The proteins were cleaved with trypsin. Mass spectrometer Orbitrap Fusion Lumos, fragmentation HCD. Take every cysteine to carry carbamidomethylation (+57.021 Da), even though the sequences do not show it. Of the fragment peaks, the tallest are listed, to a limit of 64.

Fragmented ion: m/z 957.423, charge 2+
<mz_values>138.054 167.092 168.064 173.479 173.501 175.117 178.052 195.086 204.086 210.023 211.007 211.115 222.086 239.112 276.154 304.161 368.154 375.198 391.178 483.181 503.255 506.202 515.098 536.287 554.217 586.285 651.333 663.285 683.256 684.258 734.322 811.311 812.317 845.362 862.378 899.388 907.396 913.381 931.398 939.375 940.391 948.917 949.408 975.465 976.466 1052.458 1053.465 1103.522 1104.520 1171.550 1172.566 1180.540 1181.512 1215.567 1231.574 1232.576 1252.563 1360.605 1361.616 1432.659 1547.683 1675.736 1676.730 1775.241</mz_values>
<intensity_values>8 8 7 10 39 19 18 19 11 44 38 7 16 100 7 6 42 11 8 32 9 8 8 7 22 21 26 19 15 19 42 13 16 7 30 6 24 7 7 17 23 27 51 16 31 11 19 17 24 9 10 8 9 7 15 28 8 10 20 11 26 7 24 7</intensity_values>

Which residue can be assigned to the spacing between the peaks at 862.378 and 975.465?
Spacing 113.087 -> leucine or isoleucine (L/I), residue mass 113.084.

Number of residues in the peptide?
The peptide has 16 residues.

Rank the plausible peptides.
THEDAEQQLQACQAER
Estimated confidence: secure, 99%

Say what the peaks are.
239.11: b2
368.15: b3
734.32: y6
483.18: b4
862.38: y7
948.92: precursor-NH3 2+
554.22: b5
663.29: y5
175.12: y1
1103.52: y9
939.38: b8
975.47: y8
683.26: b6
1231.57: y10
811.31: b7
375.20: y3
1052.46: b9
1360.61: y11
503.26: y4
1675.74: y14
211.12: a2
845.36: y7-NH3
304.16: y2

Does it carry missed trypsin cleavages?
Missed sites: 0.